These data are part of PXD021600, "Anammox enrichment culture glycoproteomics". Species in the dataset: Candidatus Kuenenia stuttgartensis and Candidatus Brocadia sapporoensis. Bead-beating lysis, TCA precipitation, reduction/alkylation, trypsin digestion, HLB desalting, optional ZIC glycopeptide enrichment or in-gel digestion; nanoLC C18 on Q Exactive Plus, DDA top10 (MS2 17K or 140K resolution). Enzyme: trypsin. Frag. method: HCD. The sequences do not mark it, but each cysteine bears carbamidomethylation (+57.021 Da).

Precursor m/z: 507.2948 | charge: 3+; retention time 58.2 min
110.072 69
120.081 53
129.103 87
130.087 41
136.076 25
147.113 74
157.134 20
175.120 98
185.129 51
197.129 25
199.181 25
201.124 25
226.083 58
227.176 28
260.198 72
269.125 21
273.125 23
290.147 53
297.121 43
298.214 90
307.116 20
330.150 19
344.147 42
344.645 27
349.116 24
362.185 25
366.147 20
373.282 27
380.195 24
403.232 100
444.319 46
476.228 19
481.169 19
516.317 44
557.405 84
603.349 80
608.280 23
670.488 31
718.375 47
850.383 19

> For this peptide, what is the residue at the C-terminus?
Lysine (K)

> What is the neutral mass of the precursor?
Result 1518.863 Da; calc: (m/z − 1.00728) × 3.

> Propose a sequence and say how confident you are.
ELHGGNNQILAIIK
Estimated confidence: near certain
Could also be: none close

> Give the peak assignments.
- y(1), 147.113
- y(2), 260.198
- y(3), 373.282
- y(4), 444.319
- y(5), 557.405
- y(6), 670.488
- b(3), 380.195
- b(6), 608.280
- b(8), 850.383
- y(1)-18, 129.103
- y(1)-17, 130.087
- b(3)-18, 362.185
- b(5)-18, 476.228
- int. ILA, 298.214
- imm(H), 110.072